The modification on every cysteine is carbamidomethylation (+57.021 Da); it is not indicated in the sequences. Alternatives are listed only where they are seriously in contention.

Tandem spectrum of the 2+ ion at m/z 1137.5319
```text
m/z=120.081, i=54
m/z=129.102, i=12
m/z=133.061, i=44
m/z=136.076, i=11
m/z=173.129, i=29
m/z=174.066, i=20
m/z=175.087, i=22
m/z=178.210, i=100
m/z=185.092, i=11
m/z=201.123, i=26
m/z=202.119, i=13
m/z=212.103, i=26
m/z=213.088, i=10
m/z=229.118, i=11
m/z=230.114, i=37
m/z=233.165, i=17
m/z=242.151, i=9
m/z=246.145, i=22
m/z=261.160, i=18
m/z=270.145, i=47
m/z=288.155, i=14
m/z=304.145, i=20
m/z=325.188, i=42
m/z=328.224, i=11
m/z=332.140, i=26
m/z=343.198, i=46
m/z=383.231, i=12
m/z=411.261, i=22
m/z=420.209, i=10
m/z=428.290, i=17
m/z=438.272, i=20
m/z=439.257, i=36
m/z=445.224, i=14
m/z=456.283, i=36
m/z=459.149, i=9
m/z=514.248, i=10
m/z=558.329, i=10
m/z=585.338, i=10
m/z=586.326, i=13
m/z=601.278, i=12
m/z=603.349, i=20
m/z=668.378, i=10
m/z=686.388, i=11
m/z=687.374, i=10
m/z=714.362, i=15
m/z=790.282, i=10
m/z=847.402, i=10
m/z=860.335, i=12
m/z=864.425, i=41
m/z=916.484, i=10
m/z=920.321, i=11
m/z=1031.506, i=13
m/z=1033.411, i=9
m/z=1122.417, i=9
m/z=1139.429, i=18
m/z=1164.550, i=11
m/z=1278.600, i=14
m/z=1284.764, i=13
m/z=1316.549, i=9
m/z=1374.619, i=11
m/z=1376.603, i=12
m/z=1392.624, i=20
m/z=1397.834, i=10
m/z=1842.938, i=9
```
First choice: QTLIFTTEDDNNW[Oxidation]FLSSIN
Certainty: 99%
Alternative assignments: none found
Elemental formula: C101H148N24O36
Theoretical neutral mass: 2273.0488 Da
Precursor neutral mass: 2273.049 Da
Order not fixed by the main ion series: Q1-T2, T6-D10, W13-L15
Assigned peaks: 120.08 -> imm F, 270.15 -> int LSS-H2O, 343.20 -> b3, 133.06 -> y1, 325.19 -> b3-H2O, 864.43 -> y7-H2O, 230.11 -> b2, 456.28 -> b4, 439.26 -> b4-NH3, 173.13 -> int LS-CO, 212.10 -> b2-H2O, 332.14 -> int TTE, 201.12 -> int LS, 246.15 -> y2, 1392.62 -> b12, 438.27 -> b4-H2O, 603.35 -> b5, 261.16 -> int IF, 428.29 -> a4, 233.17 -> int IF-CO, 288.16 -> int LSS, 586.33 -> b5-NH3, 1031.51 -> b9-H2O, 202.12 -> a2, 1164.55 -> b10, 1374.62 -> b12-H2O, 229.12 -> y2-NH3, 686.39 -> b6-H2O, 328.22 -> int TLI, 916.48 -> b8-H2O, 585.34 -> b5-H2O, 687.37 -> b6-NH3, 213.09 -> b2-NH3, 420.21 -> y4, 459.15 -> int DDNN

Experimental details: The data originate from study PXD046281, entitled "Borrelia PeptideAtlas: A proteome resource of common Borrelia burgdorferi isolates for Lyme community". Biological source: Borreliella burgdorferi. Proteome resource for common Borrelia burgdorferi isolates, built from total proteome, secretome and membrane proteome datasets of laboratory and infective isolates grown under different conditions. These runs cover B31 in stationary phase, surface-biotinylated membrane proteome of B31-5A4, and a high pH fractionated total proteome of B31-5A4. Experimental condition: run type: fraction series; strain: B31-5A4; extract: total proteome, high pH reversed-phase fractionation; fraction: fraction 3.